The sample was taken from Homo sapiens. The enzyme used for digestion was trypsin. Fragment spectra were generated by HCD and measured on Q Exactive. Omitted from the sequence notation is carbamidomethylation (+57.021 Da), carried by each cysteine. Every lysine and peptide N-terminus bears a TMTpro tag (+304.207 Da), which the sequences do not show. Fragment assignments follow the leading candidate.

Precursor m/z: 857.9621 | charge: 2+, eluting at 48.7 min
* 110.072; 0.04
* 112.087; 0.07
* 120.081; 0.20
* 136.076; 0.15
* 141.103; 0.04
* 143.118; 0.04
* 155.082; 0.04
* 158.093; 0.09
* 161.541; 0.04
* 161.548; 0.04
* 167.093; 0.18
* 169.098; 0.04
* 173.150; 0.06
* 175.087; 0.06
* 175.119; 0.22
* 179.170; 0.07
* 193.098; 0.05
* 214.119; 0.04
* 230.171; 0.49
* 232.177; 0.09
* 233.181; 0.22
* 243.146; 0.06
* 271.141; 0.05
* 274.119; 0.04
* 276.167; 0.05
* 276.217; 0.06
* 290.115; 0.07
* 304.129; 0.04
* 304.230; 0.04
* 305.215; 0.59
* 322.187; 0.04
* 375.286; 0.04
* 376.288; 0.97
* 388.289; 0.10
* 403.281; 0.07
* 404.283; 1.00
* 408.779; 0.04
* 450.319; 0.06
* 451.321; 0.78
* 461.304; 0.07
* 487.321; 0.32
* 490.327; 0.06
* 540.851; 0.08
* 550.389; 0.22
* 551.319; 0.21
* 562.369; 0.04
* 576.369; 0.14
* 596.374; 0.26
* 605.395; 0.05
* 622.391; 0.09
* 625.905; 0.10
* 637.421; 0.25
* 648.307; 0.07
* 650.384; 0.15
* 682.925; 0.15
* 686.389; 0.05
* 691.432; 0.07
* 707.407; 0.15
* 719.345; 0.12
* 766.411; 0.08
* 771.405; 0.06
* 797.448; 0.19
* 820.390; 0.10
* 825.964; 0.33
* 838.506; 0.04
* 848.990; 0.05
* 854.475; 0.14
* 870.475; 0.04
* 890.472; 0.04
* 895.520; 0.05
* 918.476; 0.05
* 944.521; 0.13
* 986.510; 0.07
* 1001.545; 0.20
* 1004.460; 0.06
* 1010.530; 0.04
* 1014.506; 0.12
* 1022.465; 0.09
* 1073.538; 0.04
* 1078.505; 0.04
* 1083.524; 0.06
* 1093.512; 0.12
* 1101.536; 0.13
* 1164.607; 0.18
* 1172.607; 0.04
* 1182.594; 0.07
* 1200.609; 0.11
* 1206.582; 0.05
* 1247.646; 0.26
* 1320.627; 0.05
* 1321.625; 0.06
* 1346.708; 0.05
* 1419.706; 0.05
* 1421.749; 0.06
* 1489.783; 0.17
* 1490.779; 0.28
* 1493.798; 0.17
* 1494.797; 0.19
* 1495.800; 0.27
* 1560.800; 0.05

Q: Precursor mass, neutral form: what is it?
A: 1713.910 Da, where the mass equals 2 times (m/z − 1.00728).

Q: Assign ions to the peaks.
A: {"451.321": "y1 +K", "550.389": "y2 +V", "637.421": "y3 +S", "797.448": "y4 +C", "944.521": "y5 +F", "1001.545": "y6 +G", "1164.607": "y7 +Y", "404.283": "b1 +V", "551.319": "b2 +M(ox)", "771.405": "b4 +YG", "918.476": "b5 +F", "1078.505": "b6 +C", "1247.646": "y8-64", "487.321": "b2-64", "650.384": "b3-64", "707.407": "b4-64", "854.475": "b5-64", "1014.506": "b6-64", "1101.536": "b7-64", "1200.609": "b8-64", "376.288": "a1", "686.389": "a3", "890.472": "a5", "825.964": "parent-64^2", "120.081": "imm. F", "136.076": "imm. Y", "305.215": "tag ion"}

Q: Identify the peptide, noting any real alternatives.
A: VM(ox)YGFCSVK (prob. 99%)

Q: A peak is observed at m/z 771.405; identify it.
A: The identity of the m/z 771.405 peak is b4: the first 4 residues (VMYG), charge 1+.

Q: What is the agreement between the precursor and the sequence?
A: Referenced to the computed m/z of 857.9612, the error is +1.0 ppm.